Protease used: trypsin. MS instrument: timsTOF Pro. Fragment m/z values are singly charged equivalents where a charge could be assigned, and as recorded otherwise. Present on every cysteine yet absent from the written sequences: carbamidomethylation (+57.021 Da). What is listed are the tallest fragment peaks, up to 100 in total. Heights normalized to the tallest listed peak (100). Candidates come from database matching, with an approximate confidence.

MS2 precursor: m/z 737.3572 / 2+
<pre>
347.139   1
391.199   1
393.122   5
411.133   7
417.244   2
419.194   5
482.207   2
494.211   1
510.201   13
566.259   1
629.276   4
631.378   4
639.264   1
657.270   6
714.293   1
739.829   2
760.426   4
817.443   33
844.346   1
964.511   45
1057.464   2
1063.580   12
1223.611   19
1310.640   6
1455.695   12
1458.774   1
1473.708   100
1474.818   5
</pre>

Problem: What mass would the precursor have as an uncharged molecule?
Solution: A neutral mass of 1472.700 Da follows from (m/z − 1.00728) × 2.

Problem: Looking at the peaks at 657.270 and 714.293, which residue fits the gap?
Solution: The residue matching the gap of 57.023 is glycine (G), residue mass 57.021.

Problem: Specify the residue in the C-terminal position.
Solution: Arginine (R)

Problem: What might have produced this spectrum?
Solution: YSCVFGEK(hib)ELR (prob. 90%)

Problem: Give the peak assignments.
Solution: {"y(3) +ELR": 417.244, "y(4) +K(hib)": 631.378, "y(5) +E": 760.426, "y(6) +G": 817.443, "y(7) +F": 964.511, "y(8) +V": 1063.580, "y(9) +C": 1223.611, "y(10) +S": 1310.640, "b(3) +YSC": 411.133, "b(4) +V": 510.201, "b(5) +F": 657.270, "b(6) +G": 714.293, "b(8) +EK(hib)": 1057.464, "b(3)-H2O": 393.122, "b(5)-H2O": 639.264, "a(4)": 482.207, "a(5)": 629.276, "precursor": 1473.708, "int. SCV": 347.139, "int. SCVF": 494.211}